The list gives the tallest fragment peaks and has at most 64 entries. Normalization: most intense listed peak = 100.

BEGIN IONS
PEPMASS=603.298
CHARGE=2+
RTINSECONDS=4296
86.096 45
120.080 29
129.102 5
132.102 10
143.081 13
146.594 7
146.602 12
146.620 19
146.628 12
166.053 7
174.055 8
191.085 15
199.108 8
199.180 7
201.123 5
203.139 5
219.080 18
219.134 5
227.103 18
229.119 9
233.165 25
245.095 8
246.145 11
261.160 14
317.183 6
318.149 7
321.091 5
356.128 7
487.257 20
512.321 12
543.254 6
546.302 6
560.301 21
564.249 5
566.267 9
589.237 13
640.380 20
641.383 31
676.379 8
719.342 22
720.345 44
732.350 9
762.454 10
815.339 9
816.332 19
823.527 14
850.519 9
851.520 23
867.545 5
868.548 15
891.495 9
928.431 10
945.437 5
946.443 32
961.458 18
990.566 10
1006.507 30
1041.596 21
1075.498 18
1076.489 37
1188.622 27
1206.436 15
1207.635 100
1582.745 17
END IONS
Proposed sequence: FLPEPM(ox)GTANI (confidence 0.99)
Formula: C54H84N12O17S
Calculated monoisotopic mass: 1204.5798 Da
Share of listed intensity explained: 19%
Cleavages seen: 5 of 10
Species: Homo sapiens
Stretches of unproven order: F1-L2, P3-E4, P5-T8
Interpreted peaks: 86.096 [imm L/I]; 120.080 [imm F]; 132.102 [y1]; 229.119 [y2-17]; 233.165 [a2]; 246.145 [y2]; 261.160 [b2]; 317.183 [y3]; 487.257 [b4]; 719.342 [y7]; 945.437 [y9]

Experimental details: The sample under study is from Homo sapiens. The sample: run type: fraction series; strain: SK-N-MC expressing HLA-A*02:01; material: cells; health: Ewing sarcoma; treatment: untreated; extract: HLA class I peptides (bb7.2 immunoprecipitation); fraction: 4. The workflow contained no protease digestion step. Acquired on Orbitrap Fusion.